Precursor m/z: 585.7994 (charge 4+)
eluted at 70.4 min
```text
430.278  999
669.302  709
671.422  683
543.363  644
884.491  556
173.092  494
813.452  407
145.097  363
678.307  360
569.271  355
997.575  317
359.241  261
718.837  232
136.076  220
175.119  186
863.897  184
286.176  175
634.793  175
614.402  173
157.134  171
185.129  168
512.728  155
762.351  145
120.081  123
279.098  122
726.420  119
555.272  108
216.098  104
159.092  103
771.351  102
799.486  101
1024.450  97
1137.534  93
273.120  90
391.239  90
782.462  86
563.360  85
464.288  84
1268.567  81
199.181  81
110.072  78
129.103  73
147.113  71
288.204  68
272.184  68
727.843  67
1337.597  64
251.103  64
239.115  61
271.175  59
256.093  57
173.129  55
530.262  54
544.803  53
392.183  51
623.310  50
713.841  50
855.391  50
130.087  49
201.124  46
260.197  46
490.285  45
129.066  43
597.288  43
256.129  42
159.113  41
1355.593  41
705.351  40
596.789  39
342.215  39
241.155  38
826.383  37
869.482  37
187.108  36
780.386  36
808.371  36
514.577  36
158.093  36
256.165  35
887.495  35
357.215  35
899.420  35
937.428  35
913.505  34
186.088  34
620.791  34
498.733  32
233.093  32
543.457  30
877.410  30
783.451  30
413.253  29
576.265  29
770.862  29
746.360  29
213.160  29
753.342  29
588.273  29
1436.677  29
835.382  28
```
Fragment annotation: 175.119 [y1 +R], 288.204 [y2 +L], 359.241 [y3 +A], 430.278 [y4 +A], 543.363 [y5 +I], 272.184 [y5++], 614.402 [y6 +A], 671.422 [y7 +G], 799.486 [y8 +Q], 279.098 [b2 +YD], 392.183 [b3 +L], 808.371 [b7], 1024.450 [b9 +SE], 512.728 [b9++], 1137.534 [b10 +L], 569.271 [b10++], 1268.567 [b11 +M], 634.793 [b11++], 678.307 [b12++ +S], 727.843 [b13++ +V], 771.351 [b14++ +S], 514.577 [b14+++], 835.382 [b15++ +Q], 863.897 [b16++ +G], 576.265 [b16+++], 899.420 [b17++ +A], 158.093 [y1-NH3], 271.175 [y2-NH3], 342.215 [y3-NH3], 413.253 [y4-NH3], 782.462 [y8-NH3], 869.482 [y9-NH3], 1337.597 [b12-H2O], 669.302 [b12-H2O++], 1436.677 [b13-H2O], 718.837 [b13-H2O++], 762.351 [b14-H2O++], 826.383 [b15-H2O++], 855.391 [b16-NH3++], 251.103 [a2], 129.066 [internal-GA], 157.134 [internal-LA-CO], 159.113 [internal-SV-CO], 185.129 [internal-LA], 186.088 [internal-QG], 187.108 [internal-SV], 216.098 [internal-SQ], 256.165 [internal-LAA], 273.120 [internal-SQG], 110.072 [imm H], 136.076 [imm Y]
Assignment: YDLAAHHSELMSVSQGAIAALR
Assignment confidence: secure, 99%
Molecular formula: C101H162N30O32S
Calculated monoisotopic mass: 2339.1692 Da
Matched intensity: 63%
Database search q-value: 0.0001
From protein: Carboxypeptidase B (cpb1, F1QJN9)
Location: 317-338
Taxon: Danio rerio
Observed mass: 2339.168 Da
Residues the ladder does not order: Y1-D2, A4-H7, S8-E9
Probable co-eluting peptide: TALASYVGFLK, 2+, precursor 585.33. Ions: 147.113 [y1], 173.092 [b2], 260.197 [y2], 286.176 [b3], 357.215 [b4], 464.288 [y4], 563.360 [y5], 726.420 [y6], 813.452 [y7], 884.491 [y8], 997.575 [y9]

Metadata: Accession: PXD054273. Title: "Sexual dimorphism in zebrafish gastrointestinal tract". The sample material stems from Danio rerio. Recorded for this sample: material: gastrointestinal tract. For digestion, trypsin was used. Note that the data were acquired on Q Exactive HF with HCD fragmentation.